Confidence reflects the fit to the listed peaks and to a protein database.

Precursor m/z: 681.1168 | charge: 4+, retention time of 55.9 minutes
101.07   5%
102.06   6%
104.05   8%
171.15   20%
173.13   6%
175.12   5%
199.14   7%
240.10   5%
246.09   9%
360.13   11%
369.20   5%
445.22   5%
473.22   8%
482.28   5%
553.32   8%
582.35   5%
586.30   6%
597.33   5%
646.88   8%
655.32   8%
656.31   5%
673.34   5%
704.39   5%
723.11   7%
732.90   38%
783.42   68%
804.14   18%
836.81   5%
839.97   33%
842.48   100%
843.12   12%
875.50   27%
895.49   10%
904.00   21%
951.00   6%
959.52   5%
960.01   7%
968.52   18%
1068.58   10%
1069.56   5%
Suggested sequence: MNNLLSIEQLTGDEIRDLLALGHR [0.99]
Chemical formula: C116H197N35O38S
Calculated monoisotopic mass: 2720.4279 Da
Error: +3.7 ppm
Protein match: Ornithine carbamoyltransferase (arcB, B2UML6)
Position in protein: 1-24
Species: Akkermansia muciniphila
Peak assignments: 175.12 (y1+); 369.20 (y3+); 482.28 (y4+); 553.32 (y5+); 582.35 (y10++); 646.88 (y11++); 704.39 (y12++); 732.90 (y13++); 783.42 (y14++); 839.97 (y15++); 904.00 (y16++); 968.52 (y17++); 1068.58 (y19++); 246.09 (b2+); 360.13 (b3+); 473.22 (b4+); 586.30 (b5+); 673.34 (b6+); 895.49 (y16-NH3++); 959.52 (y17-H2O++); 655.32 (b6-H2O+); 656.31 (b6-NH3+); 445.22 (a4+); 101.07 (immonium Q); 102.06 (immonium E); 104.05 (immonium M); 960.01 (y17-H2O++ isotope)

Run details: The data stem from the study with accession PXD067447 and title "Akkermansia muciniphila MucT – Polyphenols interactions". The sample analysed here came from Akkermansia muciniphila ATCC BAA-835. Recorded for this sample: strain: MucT (ATCC BAA-835); material: cells; medium: basal medium; treatment: vehicle control; time: 21 h. Proteins were digested with trypsin. Note that the data were acquired on Orbitrap Exploris 480 with HCD fragmentation.